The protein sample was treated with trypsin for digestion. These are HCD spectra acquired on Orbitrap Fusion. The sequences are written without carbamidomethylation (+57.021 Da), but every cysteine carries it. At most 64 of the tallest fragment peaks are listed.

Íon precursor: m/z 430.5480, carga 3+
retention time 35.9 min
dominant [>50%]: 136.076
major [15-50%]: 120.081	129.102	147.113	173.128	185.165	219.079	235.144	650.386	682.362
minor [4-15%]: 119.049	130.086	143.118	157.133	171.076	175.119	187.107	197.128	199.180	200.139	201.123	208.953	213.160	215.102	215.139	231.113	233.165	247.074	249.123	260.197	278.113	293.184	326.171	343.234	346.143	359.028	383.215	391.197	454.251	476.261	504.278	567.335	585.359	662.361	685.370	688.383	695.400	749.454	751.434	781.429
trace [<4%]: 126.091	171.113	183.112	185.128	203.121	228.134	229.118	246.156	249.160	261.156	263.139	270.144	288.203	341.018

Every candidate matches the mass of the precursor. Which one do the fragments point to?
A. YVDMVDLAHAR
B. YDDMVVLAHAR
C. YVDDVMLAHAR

A

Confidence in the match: confident
Labelled peaks:
* 136.076 = imm(Y)
* 235.144 = a2+
* 682.362 = y6+
* 175.119 = y1+
* 567.335 = y5+
* 454.251 = y4+
* 781.429 = y7+
* 383.215 = y3+
* 346.143 = int VDM
* 246.156 = y2+
* 263.139 = b2+